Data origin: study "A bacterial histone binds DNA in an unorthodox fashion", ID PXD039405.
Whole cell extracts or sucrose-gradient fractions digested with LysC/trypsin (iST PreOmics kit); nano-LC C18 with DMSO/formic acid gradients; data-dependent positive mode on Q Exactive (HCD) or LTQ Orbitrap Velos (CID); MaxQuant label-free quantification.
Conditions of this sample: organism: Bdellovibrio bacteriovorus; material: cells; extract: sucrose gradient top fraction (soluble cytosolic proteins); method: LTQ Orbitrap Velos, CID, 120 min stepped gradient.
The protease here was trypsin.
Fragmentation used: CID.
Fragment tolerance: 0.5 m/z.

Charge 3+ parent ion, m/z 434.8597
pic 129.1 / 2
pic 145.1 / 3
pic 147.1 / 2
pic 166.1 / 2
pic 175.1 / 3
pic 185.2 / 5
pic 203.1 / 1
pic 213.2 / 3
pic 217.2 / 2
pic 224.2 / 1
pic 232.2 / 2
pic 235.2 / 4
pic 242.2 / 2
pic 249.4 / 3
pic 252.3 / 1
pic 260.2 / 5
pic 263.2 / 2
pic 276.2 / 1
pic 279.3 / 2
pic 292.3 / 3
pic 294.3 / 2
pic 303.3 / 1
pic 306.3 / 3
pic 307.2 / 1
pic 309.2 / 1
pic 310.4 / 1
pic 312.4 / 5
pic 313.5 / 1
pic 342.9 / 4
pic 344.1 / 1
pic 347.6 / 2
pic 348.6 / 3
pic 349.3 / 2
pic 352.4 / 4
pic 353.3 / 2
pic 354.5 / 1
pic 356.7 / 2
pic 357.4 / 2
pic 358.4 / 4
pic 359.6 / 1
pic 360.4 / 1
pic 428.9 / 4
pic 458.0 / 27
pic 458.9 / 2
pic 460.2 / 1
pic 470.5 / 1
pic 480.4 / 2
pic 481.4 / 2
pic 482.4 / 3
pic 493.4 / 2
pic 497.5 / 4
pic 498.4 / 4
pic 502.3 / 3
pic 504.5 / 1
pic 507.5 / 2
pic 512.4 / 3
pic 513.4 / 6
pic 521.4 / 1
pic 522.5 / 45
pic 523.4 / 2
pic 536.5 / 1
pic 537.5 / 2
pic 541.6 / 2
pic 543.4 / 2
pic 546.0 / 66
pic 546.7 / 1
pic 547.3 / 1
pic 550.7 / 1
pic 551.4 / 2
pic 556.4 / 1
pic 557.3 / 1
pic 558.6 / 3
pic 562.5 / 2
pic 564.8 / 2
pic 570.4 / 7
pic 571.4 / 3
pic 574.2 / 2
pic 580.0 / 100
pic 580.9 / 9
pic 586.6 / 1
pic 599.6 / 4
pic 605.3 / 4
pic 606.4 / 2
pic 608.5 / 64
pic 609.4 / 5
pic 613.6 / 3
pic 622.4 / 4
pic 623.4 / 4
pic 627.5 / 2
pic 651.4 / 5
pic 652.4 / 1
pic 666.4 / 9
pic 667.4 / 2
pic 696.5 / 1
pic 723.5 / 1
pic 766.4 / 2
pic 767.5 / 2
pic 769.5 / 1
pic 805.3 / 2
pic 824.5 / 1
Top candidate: SGDEMREWHR
Match probability: 99%
Close rivals: n/a
Modifications: none; Formula: C53H79N19O18S; Theoretical neutral mass: 1301.5571 Da; Precursor mass error: +0.1 ppm; Observed mass: 1301.557 Da; Order not fixed by the main ion series: M5-E7
Matched peaks:
175.1,y1
312.4,y2
498.4,y3
458.0,y6++
522.5,y7++
580.0,y8++
608.5,y9++
145.1,b2
260.2,b3
232.2,a3